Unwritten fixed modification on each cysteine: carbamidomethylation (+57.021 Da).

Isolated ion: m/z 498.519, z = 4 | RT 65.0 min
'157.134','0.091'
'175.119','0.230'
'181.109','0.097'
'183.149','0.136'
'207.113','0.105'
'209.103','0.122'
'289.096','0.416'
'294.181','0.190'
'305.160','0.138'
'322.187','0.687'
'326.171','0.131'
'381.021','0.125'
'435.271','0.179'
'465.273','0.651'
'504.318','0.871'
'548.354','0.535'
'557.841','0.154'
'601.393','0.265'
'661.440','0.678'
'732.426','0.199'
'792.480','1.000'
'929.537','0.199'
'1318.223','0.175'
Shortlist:
* FSKEDDGVLAHMLLIFR, probability 90%
Formula: C91H143N23O25S
Explained intensity: 63%
Bond coverage: 7 of 16
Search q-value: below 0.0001
Labelled peaks: y1 175.119, y2 322.187, y3 435.271, y4 548.354, y5 661.440, y6 792.480, y7 929.537, y7^2 465.273, y2-NH3 305.160, a2 207.113, int AH-CO 181.109, int AH 209.103

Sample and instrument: Organism(s): Mus musculus. The study asks how glucose availability shapes the cargo of extracellular vesicles released by gastric cancer cells. GAN-KP mouse gastric cancer cells were cultured in normal glucose, high glucose or long-term high glucose (a model of chronic diabetes), and EVs from the conditioned media were profiled by proteomics and transcriptomics. The sample: strain: GAN-KP gastric cancer cells; material: extracellular vesicles from conditioned medium. Digestion protease: trypsin. Instrument of acquisition: Q Exactive.